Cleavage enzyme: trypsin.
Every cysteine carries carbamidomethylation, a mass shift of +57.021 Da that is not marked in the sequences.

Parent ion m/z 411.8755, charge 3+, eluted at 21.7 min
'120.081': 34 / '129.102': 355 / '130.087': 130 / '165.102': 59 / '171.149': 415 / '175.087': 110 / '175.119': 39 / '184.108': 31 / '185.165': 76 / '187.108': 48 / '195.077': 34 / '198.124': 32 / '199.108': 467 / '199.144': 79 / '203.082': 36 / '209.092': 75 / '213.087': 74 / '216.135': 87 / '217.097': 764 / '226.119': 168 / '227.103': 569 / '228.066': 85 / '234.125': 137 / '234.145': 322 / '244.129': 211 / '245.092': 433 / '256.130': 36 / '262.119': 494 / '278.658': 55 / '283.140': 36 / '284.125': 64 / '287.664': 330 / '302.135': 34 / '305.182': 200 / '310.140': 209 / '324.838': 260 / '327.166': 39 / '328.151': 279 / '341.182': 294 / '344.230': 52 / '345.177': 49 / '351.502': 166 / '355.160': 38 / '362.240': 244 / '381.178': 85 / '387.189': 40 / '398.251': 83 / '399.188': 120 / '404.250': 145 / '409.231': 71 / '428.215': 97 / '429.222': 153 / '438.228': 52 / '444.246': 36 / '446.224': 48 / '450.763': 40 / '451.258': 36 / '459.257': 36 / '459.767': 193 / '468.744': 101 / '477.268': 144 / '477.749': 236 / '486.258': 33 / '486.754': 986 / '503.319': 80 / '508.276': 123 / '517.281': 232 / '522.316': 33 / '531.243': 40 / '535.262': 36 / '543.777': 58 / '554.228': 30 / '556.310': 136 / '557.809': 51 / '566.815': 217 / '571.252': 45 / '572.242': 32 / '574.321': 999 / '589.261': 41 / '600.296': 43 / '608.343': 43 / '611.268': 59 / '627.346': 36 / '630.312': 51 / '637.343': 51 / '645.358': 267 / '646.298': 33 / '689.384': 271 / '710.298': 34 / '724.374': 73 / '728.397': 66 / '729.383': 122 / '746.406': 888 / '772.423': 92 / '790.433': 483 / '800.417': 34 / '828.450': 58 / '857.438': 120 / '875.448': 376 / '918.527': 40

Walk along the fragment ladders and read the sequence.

The neutral mass is 1232.605 Da for the 3+ precursor at m/z 411.8755.

y ions: C-terminus first, starting mass water plus a proton (19.018):
y2 234.145: +215.127 = a gap, perhaps K + S
y3 362.240: +128.095 = K
y4 477.268: +115.028 = D
y5 574.321: +97.053 = P
y6 645.358: +71.037 = A
y7 746.406: +101.048 = T
y8 875.448: +129.042 = E
Step from the final y ion to the whole peptide (MH+): 358.16 = a gap that this step does not resolve

Stepping through the b ions from the N-terminus, beginning from a proton (1.007):
b2 262.119: +261.112 = a gap, perhaps F + N
b? 589.261: +327.142 = a gap that this step does not resolve

Between the cleavages of b 262.119 and y 875.448, by the precursor mass: 97.05 = P

Result: [261.112]PETAPDK[215.127], incomplete where a mass is shown.

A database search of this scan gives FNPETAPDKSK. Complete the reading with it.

261.112 Da is FN, whose residues add up to 261.111.
215.127 Da is SK, whose residues add up to 215.127.
Total: 1232.604 Da calculated, 1232.605 Da from the precursor.

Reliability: almost certain, 99%
Interpreted peaks:
* 120.081 = imm(F)
* 129.102 = y1-H2O
* 130.087 = y1-NH3
* 199.108 = internal-PE-CO
* 209.092 = internal-PE-H2O
* 213.087 = internal-PD
* 216.135 = y2-H2O
* 227.103 = internal-PE
* 234.125 = a2
* 234.145 = y2
* 244.129 = internal-DK
* 245.092 = b2-NH3
* 262.119 = b2
* 278.658 = y5-H2O++
* 284.125 = internal-APD
* 287.664 = y5++
* 302.135 = internal-ETA
* 310.140 = internal-PET-H2O
* 324.838 = y9+++
* 328.151 = internal-PET
* 341.182 = internal-PDK
* 344.230 = y3-H2O
* 362.240 = y3
* 399.188 = internal-PETA
* 428.215 = internal-PDKS
* 429.222 = y8-H2O++
* 438.228 = y8++
* 459.257 = y4-H2O
* 477.268 = y4
* 477.749 = y9-H2O++
* 486.754 = y9++
* 535.262 = y10-NH3++
* 543.777 = y10++
* 556.310 = y5-H2O
* 571.252 = b5-H2O
* 572.242 = b5-NH3
* 574.321 = y5
* 589.261 = b5
* 611.268 = internal-PETAPD
* 627.346 = y6-H2O
* 645.358 = y6
* 728.397 = y7-H2O
* 729.383 = y7-NH3
* 746.406 = y7
* 857.438 = y8-H2O
* 875.448 = y8